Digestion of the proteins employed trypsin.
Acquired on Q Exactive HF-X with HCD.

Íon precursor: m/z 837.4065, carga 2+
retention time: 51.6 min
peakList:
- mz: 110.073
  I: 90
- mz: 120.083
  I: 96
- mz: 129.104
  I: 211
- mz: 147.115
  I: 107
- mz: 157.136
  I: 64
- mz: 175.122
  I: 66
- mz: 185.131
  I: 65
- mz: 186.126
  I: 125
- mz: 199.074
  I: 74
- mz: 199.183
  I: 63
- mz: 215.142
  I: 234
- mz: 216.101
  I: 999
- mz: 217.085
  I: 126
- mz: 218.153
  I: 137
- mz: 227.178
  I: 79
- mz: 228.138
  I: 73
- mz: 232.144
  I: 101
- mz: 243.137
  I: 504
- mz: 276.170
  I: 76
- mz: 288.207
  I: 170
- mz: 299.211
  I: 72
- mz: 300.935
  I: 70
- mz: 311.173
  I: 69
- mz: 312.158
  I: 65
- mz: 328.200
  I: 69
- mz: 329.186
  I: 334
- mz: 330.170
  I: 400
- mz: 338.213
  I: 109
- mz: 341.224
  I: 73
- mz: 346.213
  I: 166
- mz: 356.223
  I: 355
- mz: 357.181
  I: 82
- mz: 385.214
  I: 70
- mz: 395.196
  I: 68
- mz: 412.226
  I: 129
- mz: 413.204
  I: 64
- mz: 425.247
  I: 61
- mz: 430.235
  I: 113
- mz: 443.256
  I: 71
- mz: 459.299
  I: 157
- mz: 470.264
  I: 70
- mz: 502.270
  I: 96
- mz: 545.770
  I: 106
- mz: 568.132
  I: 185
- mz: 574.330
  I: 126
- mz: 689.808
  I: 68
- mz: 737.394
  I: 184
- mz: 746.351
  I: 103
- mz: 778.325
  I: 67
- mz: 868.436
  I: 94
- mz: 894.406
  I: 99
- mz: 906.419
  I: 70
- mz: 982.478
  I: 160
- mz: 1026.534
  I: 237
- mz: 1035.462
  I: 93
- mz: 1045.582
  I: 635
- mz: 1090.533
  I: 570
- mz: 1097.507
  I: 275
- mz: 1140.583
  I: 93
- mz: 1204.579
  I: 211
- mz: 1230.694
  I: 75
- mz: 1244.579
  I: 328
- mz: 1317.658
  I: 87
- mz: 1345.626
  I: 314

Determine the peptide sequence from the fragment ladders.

Precursor m/z 837.4065, charge 2+, neutral mass 1672.798 Da.

y ladder from the C-terminus, baseline water + proton = 19.018:
y1 147.115: +128.097 = K
y2 218.153: +71.038 = A
y3 346.213: +128.060 = Q
y4 459.299: +113.086 = L/I
y5 574.330: +115.031 = D
y6 737.394: +163.064 = Y
y7 868.436: +131.042 = M
y8 982.478: +114.042 = N
y9 1097.507: +115.029 = D
y10 1244.579: +147.072 = F
y11 1345.626: +101.047 = T
MH+ minus the last y ion: 328.18 = an unresolved gap

From a start of one proton (1.007), the b ions read from the N-terminal end:
b2 216.101: +215.094 = maybe N + T, or Q + S; order not shown
b3 329.186: +113.085 = L/I
b4 430.235: +101.049 = T

That gives <gap 215.094>LTFDNMYDLQAK; these steps do not settle the rest. L = Leu or Ile.

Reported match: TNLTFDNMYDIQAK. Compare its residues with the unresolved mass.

215.094: TN, 215.091 by calculation
Total: 1672.777 Da calculated, 1672.798 Da from the precursor.

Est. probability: 0.99
Annotated peaks:
mz,ion
216.101,b2
329.186,b3
1244.579,y10
1345.626,y11
1097.507,y9
129.104,y1-H2O
737.394,y6
346.213,y3
982.478,y8
459.299,y4
218.153,y2
412.226,b4-H2O
574.330,y5
430.235,b4
147.115,y1
120.083,imm(F)
868.436,y7
357.181,int(DIQ)
199.074,b2-NH3
328.200,y3-H2O
311.173,b3-H2O
312.158,b3-NH3